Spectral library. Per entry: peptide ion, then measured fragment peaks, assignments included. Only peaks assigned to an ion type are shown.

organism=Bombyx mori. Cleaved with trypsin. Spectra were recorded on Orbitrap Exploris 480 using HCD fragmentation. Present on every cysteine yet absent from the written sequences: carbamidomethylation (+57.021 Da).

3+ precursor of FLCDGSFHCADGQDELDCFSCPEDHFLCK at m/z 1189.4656
245.077	10	internal DE
261.160	25	b2+
276.065	25	internal CD
307.144	62	y2+
389.150	11	internal LCD
420.229	24	y3+
421.184	13	b3+
523.242	21	y8++
567.297	25	y4+
603.257	15	y9++
626.260	12	internal PEDHF
704.362	43	y5+
739.345	12	internal PEDHFL
800.320	12	y12++
805.802	11	b14++
819.384	19	y6+
870.329	10	b15++
964.393	14	b8+
1045.479	100	y8+
1124.422	13	b9+
1195.468	12	b10+
1205.506	30	y9+
1292.540	51	y10+
1310.493	25	b11+
1439.616	21	y11+
1495.569	12	b13+
1599.647	20	y12+
1610.598	14	b14+
1714.679	23	y13+
1739.668	12	b15+
1967.758	14	b17+
Chance of being right: 99%

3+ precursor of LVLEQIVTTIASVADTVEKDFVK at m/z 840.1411
185.165	100	a2+
213.160	91	b2+
215.139	17	internal TI
240.098	6	internal EQ-H2O
242.150	11	internal QI
243.134	24	internal LE
258.109	17	internal EQ
326.244	18	b3+
342.203	6	internal VLE
353.180	11	internal LEQ-H2O
371.193	48	internal LEQ
393.251	7	y3+
455.285	9	b4+
470.262	10	internal VLEQ
484.277	14	internal LEQI
508.277	10	y4+
583.346	14	b5+
636.369	12	y5+
696.430	7	b6+
704.872	7	y13++
765.417	11	y6+
811.937	6	y15++
862.466	13	y16++
864.481	6	y7+
911.997	12	y17++
965.532	12	y8+
968.537	6	y18++
1080.559	16	y9+
1151.595	41	y10+
1250.668	14	y11+
1337.698	32	y12+
1408.736	45	y13+
1521.814	12	y14+
1622.868	9	y15+
1723.924	14	y16+
1822.983	6	y17+
Chance of being right: 99%

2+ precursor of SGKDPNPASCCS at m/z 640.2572
133.043	63	immonium C(cam)
212.104	18	internal PN
248.070	42	y2-H2O+
256.129	9	b3-NH3+
266.081	100	y2+
273.156	13	b3+
293.076	9	internal CC-CO
321.069	16	internal CC
327.130	9	internal DPN
348.671	11	b7++
370.175	14	b4-H2O+
380.196	7	internal PNPA
388.183	68	b4+
408.099	22	y3-H2O+
416.159	10	internal PASC
426.110	30	y3+
427.704	10	b9++
513.143	16	y4+
576.190	8	internal PASCC
582.255	19	b6-NH3+
599.279	72	b6+
681.231	58	y6+
750.342	11	b8-NH3+
767.369	27	b8+
836.386	11	b9-H2O+
854.404	20	b9+
1014.433	15	b10+
Chance of being right: 99%